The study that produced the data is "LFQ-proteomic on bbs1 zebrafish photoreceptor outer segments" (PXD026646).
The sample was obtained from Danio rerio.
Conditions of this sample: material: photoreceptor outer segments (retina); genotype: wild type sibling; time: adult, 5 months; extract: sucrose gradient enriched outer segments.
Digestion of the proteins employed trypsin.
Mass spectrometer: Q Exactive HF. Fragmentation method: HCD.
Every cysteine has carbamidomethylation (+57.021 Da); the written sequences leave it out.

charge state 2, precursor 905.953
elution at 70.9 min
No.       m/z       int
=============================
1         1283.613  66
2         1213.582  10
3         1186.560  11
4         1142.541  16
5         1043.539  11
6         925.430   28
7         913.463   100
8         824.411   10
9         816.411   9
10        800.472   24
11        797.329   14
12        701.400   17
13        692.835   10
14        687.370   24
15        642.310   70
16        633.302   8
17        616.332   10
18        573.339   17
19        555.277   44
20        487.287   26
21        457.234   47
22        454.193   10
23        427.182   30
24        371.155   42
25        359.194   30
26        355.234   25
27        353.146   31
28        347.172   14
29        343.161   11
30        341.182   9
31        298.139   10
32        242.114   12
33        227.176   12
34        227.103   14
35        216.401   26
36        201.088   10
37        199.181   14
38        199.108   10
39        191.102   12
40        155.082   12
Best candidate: INQELAGYTGGDANFLK
P(correct): 60%
Lower-ranked matches: none
Peak labels:
ion	m/z
y11	1142.541
y12	1213.582